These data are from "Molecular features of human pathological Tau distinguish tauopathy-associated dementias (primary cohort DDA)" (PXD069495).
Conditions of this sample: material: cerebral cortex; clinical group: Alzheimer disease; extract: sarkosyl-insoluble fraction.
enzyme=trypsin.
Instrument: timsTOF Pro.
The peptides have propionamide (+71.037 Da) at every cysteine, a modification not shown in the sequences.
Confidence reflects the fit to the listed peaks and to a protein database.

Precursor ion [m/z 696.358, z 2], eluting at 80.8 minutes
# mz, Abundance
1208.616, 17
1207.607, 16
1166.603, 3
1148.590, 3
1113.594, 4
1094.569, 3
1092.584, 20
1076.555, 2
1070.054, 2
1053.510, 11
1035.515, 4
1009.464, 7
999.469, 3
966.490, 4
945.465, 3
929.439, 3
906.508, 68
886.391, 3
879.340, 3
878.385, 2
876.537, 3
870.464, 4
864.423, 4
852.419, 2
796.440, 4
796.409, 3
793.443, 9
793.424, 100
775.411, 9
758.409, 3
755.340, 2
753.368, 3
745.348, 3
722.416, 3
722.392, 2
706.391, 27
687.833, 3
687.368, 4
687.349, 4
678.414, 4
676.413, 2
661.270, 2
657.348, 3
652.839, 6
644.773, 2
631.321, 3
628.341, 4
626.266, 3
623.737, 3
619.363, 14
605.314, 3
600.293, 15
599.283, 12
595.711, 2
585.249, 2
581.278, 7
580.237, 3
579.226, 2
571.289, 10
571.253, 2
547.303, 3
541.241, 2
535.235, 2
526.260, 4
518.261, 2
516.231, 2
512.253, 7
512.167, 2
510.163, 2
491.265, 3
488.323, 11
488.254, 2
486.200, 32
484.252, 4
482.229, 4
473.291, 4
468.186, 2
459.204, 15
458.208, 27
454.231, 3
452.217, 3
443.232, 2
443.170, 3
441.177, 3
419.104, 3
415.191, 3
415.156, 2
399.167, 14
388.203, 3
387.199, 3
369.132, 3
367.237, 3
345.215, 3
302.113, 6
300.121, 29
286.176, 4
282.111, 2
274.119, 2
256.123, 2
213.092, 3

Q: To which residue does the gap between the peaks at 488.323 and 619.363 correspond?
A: The gap equals 131.040 and corresponds to methionine (M), which has a residue mass of 131.040.

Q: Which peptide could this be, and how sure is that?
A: SPDWISSMSIIR
Probability: 99%

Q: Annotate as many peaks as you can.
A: 274.119 is internal DW-CO, 282.111 is b3-H2O, 300.121 is b3, 302.113 is internal DW, 388.203 is y7-H2O++, 399.167 is internal PDW, 468.186 is b4-H2O, 486.200 is b4, 488.323 is y4, 512.253 is internal PDWI, 571.289 is a5, 581.278 is b5-H2O, 599.283 is b5, 619.363 is y5, 652.839 is y11++, 687.349 is prec-H2O++, 687.833 is prec-NH3++, 706.391 is y6, 755.340 is b7-H2O, 775.411 is y7-H2O, 793.424 is y7, 886.391 is b8-H2O, 906.508 is y8, 1092.584 is y9, 1207.607 is y10, 1208.616 is y10 isotope

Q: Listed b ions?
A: b3, b4 and b5.

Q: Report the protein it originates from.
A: WD repeat-containing protein 7 (WDR7, Q9Y4E6), residues 157 to 168.

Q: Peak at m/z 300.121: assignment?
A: m/z 300.121: b3, the first 3 residues (SPD), charge 1+.